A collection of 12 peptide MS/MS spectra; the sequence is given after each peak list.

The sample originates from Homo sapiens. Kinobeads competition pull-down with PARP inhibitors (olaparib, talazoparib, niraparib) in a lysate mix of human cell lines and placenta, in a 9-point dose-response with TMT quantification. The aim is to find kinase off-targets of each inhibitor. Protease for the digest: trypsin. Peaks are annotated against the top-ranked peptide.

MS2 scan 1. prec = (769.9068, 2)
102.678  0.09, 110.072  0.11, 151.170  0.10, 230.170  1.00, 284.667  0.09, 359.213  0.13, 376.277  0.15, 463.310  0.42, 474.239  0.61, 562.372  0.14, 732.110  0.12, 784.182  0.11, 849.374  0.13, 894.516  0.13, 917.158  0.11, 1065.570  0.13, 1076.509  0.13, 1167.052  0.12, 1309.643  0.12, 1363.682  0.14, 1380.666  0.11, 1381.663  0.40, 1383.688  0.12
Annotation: y1 +K[TMT6plex] = 376.277, y2 +S = 463.310, y3 +V = 562.372, y8 = 1065.570, b1 +[TMT6plex]-E = 359.213, b2 +D = 474.239, b6 = 849.374, b8 +QV = 1076.509, cleaved tag = 230.170
ID: [TMT6plex]-EDSSNSQVSK[TMT6plex] - 99%
Modified residues: a TMT 6/10/11-plex tag on the N-terminus and a TMT 6/10/11-plex tag on K10
Matched intensity: 60%

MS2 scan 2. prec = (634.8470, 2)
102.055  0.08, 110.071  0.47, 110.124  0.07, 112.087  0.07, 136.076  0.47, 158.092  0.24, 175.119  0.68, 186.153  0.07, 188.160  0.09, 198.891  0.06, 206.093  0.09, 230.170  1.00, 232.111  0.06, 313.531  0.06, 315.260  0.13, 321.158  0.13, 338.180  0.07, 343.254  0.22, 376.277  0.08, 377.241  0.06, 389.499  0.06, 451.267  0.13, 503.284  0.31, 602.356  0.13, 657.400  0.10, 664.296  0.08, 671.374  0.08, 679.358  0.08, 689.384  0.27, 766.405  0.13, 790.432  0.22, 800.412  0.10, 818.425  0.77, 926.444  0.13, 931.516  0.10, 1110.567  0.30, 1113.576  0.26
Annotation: y1 +R = 175.119, y2 +Y = 338.180, y3 +I = 451.267, y6 +VSE = 766.405, y7 +C[Carbamidomethyl] = 926.444, b1 +[TMT6plex]-L = 343.254, b2 +C[Carbamidomethyl] = 503.284, b3 +V = 602.356, b4 +S = 689.384, b5 +E = 818.425, b6 +I = 931.516, y1-NH3 = 158.092, y2-NH3 = 321.158, b4-H2O = 671.374, b5-H2O = 800.412, a1 = 315.260, a5 = 790.432, E immonium = 102.055, R-NH3 immonium = 112.087, Y immonium = 136.076, cleaved tag = 230.170
ID: [TMT6plex]-LC[Carbamidomethyl]VSEIYR - 99%
Modified residues: a TMT 6/10/11-plex tag on the N-terminus and carbamidomethylation on C2
Matched intensity: 73%

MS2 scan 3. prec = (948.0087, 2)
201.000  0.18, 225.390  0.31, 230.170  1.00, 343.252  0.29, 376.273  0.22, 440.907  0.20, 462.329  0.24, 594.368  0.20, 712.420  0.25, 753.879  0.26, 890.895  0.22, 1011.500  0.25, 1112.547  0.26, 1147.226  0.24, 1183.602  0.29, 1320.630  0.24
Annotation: y1 +K[TMT6plex] = 376.273, y5 = 712.420, b1 +[TMT6plex]-L = 343.252, b7 = 1011.500, b8 +T = 1112.547, b9 +A = 1183.602, b10 +H = 1320.630, cleaved tag = 230.170
ID: [TMT6plex]-LMTGDTYTAHAGAK[TMT6plex] - 90%
Modified residues: a TMT 6/10/11-plex tag on the N-terminus and a TMT 6/10/11-plex tag on K14
Matched intensity: 60%

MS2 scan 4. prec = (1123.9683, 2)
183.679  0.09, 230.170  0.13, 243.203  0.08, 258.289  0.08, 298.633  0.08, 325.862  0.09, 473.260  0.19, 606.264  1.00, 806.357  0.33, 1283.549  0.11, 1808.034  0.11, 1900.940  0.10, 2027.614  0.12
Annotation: y5 = 606.264, b2 +[TMT6plex]-QD = 473.260, b5 +SMD = 806.357, b9 = 1283.549, cleaved tag = 230.170
ID: [TMT6plex]-QDSMDFSNEWGDPSSC[Carbamidomethyl]R - 90%
Modified residues: a TMT 6/10/11-plex tag on the N-terminus and carbamidomethylation on C16
Matched intensity: 70%

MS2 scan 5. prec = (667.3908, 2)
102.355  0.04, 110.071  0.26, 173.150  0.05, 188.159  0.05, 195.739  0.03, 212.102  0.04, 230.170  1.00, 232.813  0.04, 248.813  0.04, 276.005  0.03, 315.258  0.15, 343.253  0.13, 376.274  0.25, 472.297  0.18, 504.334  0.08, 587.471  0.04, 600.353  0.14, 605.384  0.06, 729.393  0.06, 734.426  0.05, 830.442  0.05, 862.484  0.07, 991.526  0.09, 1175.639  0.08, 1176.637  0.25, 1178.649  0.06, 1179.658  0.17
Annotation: y1 +K[TMT6plex] = 376.274, y2 +Q = 504.334, y3 +T = 605.384, y4 +E = 734.426, y5 +Q = 862.484, y6 +E = 991.526, b1 +[TMT6plex]-I = 343.253, b2 +E = 472.297, b3 +Q = 600.353, b4 +E = 729.393, b5 +T = 830.442, a1 = 315.258, cleaved tag = 230.170
ID: [TMT6plex]-IEQETQK[TMT6plex] - 99%
Modified residues: a TMT 6/10/11-plex tag on the N-terminus and a TMT 6/10/11-plex tag on K7
Matched intensity: 66%

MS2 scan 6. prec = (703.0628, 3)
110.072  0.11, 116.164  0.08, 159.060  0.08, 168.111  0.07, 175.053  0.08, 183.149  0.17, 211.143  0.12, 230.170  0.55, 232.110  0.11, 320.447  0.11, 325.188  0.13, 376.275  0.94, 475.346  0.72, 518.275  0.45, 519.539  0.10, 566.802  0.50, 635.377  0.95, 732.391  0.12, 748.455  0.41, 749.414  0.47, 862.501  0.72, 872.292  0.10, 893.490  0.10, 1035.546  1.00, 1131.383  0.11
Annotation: y1 +K[TMT6plex] = 376.275, y2 +V = 475.346, y3 +C[Carbamidomethyl] = 635.377, y4 +L = 748.455, y5 +N = 862.501, b4 = 749.414, b7 +ATN = 1035.546, b7²⁺ = 518.275, b8²⁺ +P = 566.802, b4-NH3 = 732.391, int(PL-CO) = 183.149, int(PL) = 211.143, int(NPL) = 325.188, cleaved tag = 230.170
ID: [TMT6plex]-RTFDATNPLNLC[Carbamidomethyl]VK[TMT6plex] - 99%
Modified residues: a TMT 6/10/11-plex tag on the N-terminus, carbamidomethylation on C12 and a TMT 6/10/11-plex tag on K14
Matched intensity: 87%

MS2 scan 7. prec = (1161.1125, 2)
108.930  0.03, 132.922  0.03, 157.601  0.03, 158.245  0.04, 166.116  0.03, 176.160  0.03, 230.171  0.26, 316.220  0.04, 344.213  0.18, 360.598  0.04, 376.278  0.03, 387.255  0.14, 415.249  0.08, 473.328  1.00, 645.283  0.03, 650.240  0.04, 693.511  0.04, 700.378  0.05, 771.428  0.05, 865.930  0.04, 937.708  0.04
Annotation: y1 +K[TMT6plex] = 376.278, y2 +P = 473.328, b1 +[TMT6plex]-N = 344.213, b2 +A = 415.249, b5 +PST = 700.378, b6 +A = 771.428, a1 = 316.220, a2 = 387.255, cleaved tag = 230.171
ID: [TMT6plex]-NAPSTAGLGYGSWEIDPK[TMT6plex] - 90%
Modified residues: a TMT 6/10/11-plex tag on the N-terminus and a TMT 6/10/11-plex tag on K18
Matched intensity: 81%

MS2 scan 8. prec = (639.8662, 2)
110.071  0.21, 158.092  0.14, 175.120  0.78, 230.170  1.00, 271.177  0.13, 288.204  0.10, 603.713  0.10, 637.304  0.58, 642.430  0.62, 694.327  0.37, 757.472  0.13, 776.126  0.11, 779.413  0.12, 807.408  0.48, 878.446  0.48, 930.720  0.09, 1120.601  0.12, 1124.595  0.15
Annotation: y1 +R = 175.120, y2 +L = 288.204, y6 = 642.430, b3 +[TMT6plex]-YED = 637.304, b4 +G = 694.327, b5 +I = 807.408, b6 +A = 878.446, y1-NH3 = 158.092, y2-NH3 = 271.177, a5 = 779.413, cleaved tag = 230.170
ID: [TMT6plex]-YEDGIALLR - 99%
Modified residues: a TMT 6/10/11-plex tag on the N-terminus
Matched intensity: 84%

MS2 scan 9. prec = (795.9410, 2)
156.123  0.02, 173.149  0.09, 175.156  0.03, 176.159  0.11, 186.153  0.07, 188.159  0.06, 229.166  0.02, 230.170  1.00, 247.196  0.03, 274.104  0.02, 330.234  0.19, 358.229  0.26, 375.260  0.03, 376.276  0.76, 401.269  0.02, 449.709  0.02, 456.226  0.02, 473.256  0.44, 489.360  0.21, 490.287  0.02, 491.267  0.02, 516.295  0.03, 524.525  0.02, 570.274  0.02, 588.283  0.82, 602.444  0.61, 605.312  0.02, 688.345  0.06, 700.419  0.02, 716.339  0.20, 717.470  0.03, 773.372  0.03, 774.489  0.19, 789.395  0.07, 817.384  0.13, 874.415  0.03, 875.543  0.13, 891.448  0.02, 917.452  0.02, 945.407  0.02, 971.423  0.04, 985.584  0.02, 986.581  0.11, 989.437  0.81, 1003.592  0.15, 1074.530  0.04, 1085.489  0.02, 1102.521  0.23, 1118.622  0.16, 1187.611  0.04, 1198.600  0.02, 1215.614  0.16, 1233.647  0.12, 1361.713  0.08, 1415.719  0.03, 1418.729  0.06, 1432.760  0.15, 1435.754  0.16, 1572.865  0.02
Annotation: y1 +K[TMT6plex] = 376.276, y2 +I = 489.360, y3 +L = 602.444, y4 +D = 717.470, y5 +G = 774.489, y6 +T = 875.543, y7 +Q = 1003.592, y8 +D = 1118.622, y9 +D = 1233.647, b1 +[TMT6plex]-Q = 358.229, b2 +D = 473.256, b3 +D = 588.283, b4 +Q = 716.339, b5 +T = 817.384, b6 +G = 874.415, b7 +D = 989.437, b8 +L = 1102.521, b9 +I = 1215.614, y7-H2O = 985.584, y7-NH3 = 986.581, b2-NH3 = 456.226, b3-H2O = 570.274, b7-H2O = 971.423, b8-NH3 = 1085.489, a1 = 330.234, a4 = 688.345, a5 = 789.395, a8 = 1074.530, a9 = 1187.611, int(TGD) = 274.104, cleaved tag = 230.170
ID: [TMT6plex]-QDDQTGDLIK[TMT6plex] - 99%
Modified residues: a TMT 6/10/11-plex tag on the N-terminus and a TMT 6/10/11-plex tag on K10
Matched intensity: 85%

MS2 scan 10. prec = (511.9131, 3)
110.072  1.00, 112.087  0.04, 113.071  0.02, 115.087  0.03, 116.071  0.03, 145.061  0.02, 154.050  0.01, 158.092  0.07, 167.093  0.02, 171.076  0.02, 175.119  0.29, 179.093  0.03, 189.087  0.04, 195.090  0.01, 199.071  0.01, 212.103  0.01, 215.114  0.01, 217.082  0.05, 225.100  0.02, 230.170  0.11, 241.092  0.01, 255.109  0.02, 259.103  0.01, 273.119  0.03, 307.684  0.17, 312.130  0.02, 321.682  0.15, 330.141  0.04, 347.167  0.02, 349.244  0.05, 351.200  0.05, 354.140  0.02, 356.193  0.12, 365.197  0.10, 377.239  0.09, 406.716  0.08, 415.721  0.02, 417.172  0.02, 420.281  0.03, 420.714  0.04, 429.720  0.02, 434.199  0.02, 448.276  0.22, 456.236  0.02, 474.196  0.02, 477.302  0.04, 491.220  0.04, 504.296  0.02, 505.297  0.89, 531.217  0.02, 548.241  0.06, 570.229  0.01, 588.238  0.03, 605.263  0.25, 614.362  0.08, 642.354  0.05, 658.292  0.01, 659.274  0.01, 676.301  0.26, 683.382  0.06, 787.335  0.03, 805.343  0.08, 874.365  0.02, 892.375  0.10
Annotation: y1 +R = 175.119, y3 +GD = 347.167, y4 +S = 434.199, y5 +G = 491.220, y6 +G = 548.241, y7 +G = 605.263, y8 +A = 676.301, y9 +E = 805.343, y10 +S = 892.375, b1 +[TMT6plex]-F = 377.239, b2 +A = 448.276, b3 +G = 505.297, b4 +H = 642.354, b4²⁺ = 321.682, b5²⁺ +S = 365.197, b6²⁺ +E = 429.720, y1-NH3 = 158.092, y2-NH3 = 273.119, y3-NH3 = 330.141, y4-NH3 = 417.172, y5-NH3 = 474.196, y6-NH3 = 531.217, y7-NH3 = 588.238, y8-H2O = 658.292, y8-NH3 = 659.274, y9-H2O = 787.335, y10-H2O = 874.365, b5-H2O²⁺ = 356.193, b6-H2O²⁺ = 420.714, b7-H2O²⁺ = 456.236, a1 = 349.244, a2 = 420.281, a3 = 477.302, a4 = 614.362, int(GS) = 145.061, int(SE-CO) = 189.087, int(SE-H2O) = 199.071, int(SE) = 217.082, int(HS) = 225.100, int(GGGS) = 259.103, int(HSE) = 354.140, H immonium = 110.072, R-NH3 immonium = 112.087, cleaved tag = 230.170
ID: [TMT6plex]-FAGHSEAGGGSGDR - 99%
Modified residues: a TMT 6/10/11-plex tag on the N-terminus
Matched intensity: 88%

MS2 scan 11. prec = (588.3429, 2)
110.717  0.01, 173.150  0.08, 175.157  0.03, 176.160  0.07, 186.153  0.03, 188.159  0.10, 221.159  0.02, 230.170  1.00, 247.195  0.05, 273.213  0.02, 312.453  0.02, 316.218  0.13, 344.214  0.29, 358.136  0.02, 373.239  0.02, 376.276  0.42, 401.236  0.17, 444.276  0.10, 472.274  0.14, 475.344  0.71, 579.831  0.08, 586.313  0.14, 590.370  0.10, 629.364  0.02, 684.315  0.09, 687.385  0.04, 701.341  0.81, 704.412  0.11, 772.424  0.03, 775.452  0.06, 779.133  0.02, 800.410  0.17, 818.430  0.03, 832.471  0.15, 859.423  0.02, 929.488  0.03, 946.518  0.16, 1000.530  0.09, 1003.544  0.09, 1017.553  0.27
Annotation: y1 +K[TMT6plex] = 376.276, y2 +V = 475.344, y3 +D = 590.370, y4 +N = 704.412, y5 +A = 775.452, y6 +G = 832.471, b1 +[TMT6plex]-N = 344.214, b2 +G = 401.236, b3 +A = 472.274, b4 +N = 586.313, b5 +D = 701.341, b6 +V = 800.410, y4-NH3 = 687.385, b5-NH3 = 684.315, a1 = 316.218, a2 = 373.239, a3 = 444.276, parent-NH3²⁺ = 579.831, int(GAND) = 358.136, cleaved tag = 230.170
ID: [TMT6plex]-NGANDVK[TMT6plex] - 99%
Modified residues: a TMT 6/10/11-plex tag on the N-terminus and a TMT 6/10/11-plex tag on K7
Matched intensity: 80%

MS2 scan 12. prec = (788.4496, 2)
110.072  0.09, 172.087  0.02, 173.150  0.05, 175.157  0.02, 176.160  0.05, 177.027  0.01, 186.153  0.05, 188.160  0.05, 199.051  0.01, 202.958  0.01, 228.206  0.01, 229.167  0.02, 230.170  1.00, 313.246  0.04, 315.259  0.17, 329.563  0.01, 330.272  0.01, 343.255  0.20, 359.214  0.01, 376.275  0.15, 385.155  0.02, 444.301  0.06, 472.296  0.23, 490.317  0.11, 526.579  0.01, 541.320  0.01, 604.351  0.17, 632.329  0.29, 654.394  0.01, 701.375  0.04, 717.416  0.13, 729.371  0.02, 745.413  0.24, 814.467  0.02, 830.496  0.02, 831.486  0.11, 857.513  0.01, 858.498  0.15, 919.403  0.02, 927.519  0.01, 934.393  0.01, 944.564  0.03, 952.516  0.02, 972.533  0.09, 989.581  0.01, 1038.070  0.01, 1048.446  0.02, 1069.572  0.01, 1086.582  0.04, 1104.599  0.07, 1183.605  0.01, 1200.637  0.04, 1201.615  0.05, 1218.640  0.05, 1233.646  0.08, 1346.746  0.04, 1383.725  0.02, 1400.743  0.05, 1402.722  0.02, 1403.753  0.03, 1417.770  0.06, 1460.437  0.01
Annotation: y1 +K[TMT6plex] = 376.275, y2 +N = 490.317, y3 +N = 604.351, y5 +LN = 831.486, y6 +L = 944.564, y7 +C[Carbamidomethyl] = 1104.599, y8 +E = 1233.646, b1 +[TMT6plex]-L = 343.255, b2 +E = 472.296, b3 +C[Carbamidomethyl] = 632.329, b4 +L = 745.413, b5 +L = 858.498, b6 +N = 972.533, b7 +N = 1086.582, b8 +N = 1200.637, y4-NH3 = 701.375, y5-NH3 = 814.467, b7-NH3 = 1069.572, b8-NH3 = 1183.605, a1 = 315.259, a2 = 444.301, a4 = 717.416, a5 = 830.496, cleaved tag = 230.170
ID: [TMT6plex]-LEC[Carbamidomethyl]LLNNNK[TMT6plex] - 99%
Modified residues: a TMT 6/10/11-plex tag on the N-terminus, carbamidomethylation on C3 and a TMT 6/10/11-plex tag on K9
Matched intensity: 78%